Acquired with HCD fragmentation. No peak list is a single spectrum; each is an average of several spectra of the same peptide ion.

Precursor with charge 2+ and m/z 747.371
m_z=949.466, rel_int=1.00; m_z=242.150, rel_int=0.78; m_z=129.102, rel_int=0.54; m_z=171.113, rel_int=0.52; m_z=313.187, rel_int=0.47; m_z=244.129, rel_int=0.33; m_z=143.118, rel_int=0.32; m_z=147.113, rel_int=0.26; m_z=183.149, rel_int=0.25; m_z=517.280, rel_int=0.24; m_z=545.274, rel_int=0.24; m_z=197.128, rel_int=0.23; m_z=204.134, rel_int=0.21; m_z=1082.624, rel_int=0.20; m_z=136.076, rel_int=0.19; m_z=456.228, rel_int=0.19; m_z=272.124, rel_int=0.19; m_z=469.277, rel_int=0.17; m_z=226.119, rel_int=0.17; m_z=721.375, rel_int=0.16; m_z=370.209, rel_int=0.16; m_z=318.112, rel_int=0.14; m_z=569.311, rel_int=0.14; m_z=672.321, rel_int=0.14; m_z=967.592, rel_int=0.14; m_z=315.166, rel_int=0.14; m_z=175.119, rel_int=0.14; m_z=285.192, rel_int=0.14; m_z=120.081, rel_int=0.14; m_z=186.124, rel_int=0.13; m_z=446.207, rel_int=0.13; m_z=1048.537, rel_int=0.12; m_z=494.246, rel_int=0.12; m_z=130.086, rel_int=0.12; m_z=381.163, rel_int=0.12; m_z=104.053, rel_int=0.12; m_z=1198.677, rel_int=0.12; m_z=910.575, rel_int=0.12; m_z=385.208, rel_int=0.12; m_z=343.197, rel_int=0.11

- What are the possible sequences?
  - KDAMVPMGGLLCMK (very strong)

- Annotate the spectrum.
  y1 at 147.113 | y3 at 381.163 | y4 at 494.246 | y7 at 721.375 | y9 at 949.466 | y10 at 1048.537 | b2 at 244.129 | b3 at 315.166 | b4 at 446.207 | b5 at 545.274 | y1-H2O at 129.102 | y1-NH3 at 130.086 | b2-H2O at 226.119 | a5 at 517.280 | int(DAM) at 318.112 | int(PMGGL) at 456.228 | int(PMGGLL) at 569.311 | imm. M at 104.053